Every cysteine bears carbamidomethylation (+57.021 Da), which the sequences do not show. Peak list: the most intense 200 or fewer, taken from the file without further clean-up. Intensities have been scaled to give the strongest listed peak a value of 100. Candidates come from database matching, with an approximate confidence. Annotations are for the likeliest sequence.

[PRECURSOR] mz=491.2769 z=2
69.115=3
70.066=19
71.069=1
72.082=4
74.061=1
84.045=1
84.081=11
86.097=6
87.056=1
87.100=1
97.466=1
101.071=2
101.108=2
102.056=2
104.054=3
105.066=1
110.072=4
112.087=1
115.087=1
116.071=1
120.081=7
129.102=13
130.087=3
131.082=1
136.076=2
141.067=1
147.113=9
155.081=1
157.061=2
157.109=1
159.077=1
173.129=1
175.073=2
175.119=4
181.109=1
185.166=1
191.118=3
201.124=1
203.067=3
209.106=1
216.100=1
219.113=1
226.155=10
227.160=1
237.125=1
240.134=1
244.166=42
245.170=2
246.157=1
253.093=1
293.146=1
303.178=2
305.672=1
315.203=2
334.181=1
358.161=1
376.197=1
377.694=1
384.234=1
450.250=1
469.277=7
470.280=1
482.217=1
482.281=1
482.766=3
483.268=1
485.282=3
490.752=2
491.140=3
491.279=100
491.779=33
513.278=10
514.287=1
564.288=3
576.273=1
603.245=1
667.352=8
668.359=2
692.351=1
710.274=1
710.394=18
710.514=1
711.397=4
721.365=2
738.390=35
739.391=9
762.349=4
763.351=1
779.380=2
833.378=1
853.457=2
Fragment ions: 147.113 y1 +K, 244.166 y2 +P, 315.203 y3 +A, 469.277 y5 +PG, 384.234 b3 +RLN, 513.278 b4 +E, 305.672 b5++ +P, 667.352 b6 +G, 334.181 b6++, 738.390 b7 +A, 129.102 y1-H2O, 130.087 y1-NH3, 226.155 y2-H2O, 721.365 b7-NH3, 485.282 a4, 710.394 a7, 482.766 precursor-NH3++, 491.279 precursor++, 155.081 int PG, 70.066 immonium P, 84.045 immonium E-H2O, 84.081 immonium K-NH3, 86.097 immonium L/I, 87.056 immonium N, 101.108 immonium K, 102.056 immonium E, 112.087 immonium R-NH3, 71.069 immonium P M+1, 87.100 immonium L/I M+1, 227.160 y2-H2O M+1, 245.170 y2 M+1, 470.280 y5 M+1, 483.268 precursor-NH3++ M+1, 491.779 precursor++ M+1, 668.359 b6 M+1, 711.397 a7 M+1, 739.391 b7 M+1
Proposed peptide: RLNEPGAPK, confident, 99%
Calculated monoisotopic mass: 980.5403 Da
Error: -1.1 ppm
Share of listed intensity explained: 82%
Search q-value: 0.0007

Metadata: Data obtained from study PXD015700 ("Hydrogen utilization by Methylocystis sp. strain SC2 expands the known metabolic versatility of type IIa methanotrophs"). In terms of species, the sample is from Methylocystis hydrogenophila. Experimental condition: strain: SC2; material: cells. The enzyme used for digestion was trypsin. Acquisition was done on Q Exactive.